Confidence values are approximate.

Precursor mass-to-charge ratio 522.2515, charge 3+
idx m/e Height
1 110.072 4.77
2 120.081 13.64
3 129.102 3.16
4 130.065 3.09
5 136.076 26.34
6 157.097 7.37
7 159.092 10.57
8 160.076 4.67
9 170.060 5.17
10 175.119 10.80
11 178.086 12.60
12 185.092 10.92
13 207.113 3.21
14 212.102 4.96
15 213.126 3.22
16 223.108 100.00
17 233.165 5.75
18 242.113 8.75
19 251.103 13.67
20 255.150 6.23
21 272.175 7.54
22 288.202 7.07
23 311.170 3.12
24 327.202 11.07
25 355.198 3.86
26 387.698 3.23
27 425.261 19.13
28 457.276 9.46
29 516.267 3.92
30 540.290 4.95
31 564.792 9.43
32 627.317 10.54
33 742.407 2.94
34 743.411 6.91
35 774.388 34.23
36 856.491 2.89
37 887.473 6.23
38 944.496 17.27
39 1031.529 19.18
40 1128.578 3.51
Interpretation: SYADPSGIFSDHIR, 99%
Modified residues: none
Chemical formula: C69H101N19O23
Bond coverage: 11 of 13
From protein: NADH dehydrogenase [ubiquinone] 1 alpha subcomplex subunit 9, mitochondrial (DPMN_015307, A0A9D4N7I3)
Observed mass: 1563.733 Da
Stretches of unproven order: S1-Y2, A3-D4
Ions assigned: 175.12 [y1], 288.20 [y2], 425.26 [y3], 540.29 [y4], 627.32 [y5], 774.39 [y6], 387.70 [y6 2+], 887.47 [y7], 944.50 [y8], 1031.53 [y9], 516.27 [y9 2+], 1128.58 [y10], 564.79 [y10 2+], 251.10 [b2], 223.11 [a2], 157.10 [internal-PS-CO], 185.09 [internal-PS], 242.11 [internal-PSG], 355.20 [internal-PSGI], 110.07 [H immonium], 120.08 [F immonium], 136.08 [Y immonium]

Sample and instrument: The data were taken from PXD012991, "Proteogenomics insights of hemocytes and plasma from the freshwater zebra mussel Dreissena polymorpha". This one is from Dreissena polymorpha. Digestion protease: trypsin. Mass spectrometer used: Q Exactive.